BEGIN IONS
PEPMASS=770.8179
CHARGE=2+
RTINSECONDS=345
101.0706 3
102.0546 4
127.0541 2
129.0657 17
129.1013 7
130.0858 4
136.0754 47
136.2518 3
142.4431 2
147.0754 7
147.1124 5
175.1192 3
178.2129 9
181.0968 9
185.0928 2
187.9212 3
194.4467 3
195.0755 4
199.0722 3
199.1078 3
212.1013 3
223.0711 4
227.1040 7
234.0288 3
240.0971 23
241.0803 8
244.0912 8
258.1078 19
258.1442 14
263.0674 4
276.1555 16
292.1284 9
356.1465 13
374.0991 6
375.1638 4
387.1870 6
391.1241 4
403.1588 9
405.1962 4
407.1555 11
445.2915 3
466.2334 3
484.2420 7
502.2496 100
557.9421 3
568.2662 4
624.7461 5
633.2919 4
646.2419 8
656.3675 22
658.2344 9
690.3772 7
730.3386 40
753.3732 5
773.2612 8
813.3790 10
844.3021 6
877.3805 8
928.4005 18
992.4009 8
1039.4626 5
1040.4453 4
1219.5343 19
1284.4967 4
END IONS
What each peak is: y1+ +K 147.11 | y2+ +E 276.16 | y3+ +E 405.20 | y4+ +P 502.25 | y5+ +M 633.29 | y6+ +P 730.34 | y7+ +M(+15.99) 877.38 | y8+ +D 992.40 | b2+ +EQ 258.11 | y1-H2O+ 129.10 | y1-NH3+ 130.09 | y2-H2O+ 258.14 | y3-H2O+ 387.19 | y4-H2O+ 484.24 | y7-CH4SO+ 813.38 | y8-CH4SO+ 928.40 | y10-CH4SO+ 1219.53 | b2-H2O+ 240.10 | b2-NH3+ 241.08 | b3-H2O+ 403.16 | b5-H2O+ 646.24 | a1+ 102.05 | PE-CO internal 199.11 | PE internal 227.10 | QD internal 244.09 | DM(+15.99) internal 263.07 | QY internal 292.13 | PEE internal 356.15 | QDM(+15.99) internal 391.12 | YQD internal 407.16 | imm(Q) 101.07 | imm(Y) 136.08
Possible peptides:
1. EQYQDM(+15.99)PMPEEK, probability 99%
Formula: C64H97N15O25S2
Calculated monoisotopic mass: 1539.6221 Da
Bond coverage: 9 of 11
Order not shown by the fragments: E1-Q2, Y3-Q4

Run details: The peptides result from digestion with trypsin. The measurements were made on Orbitrap Fusion Lumos.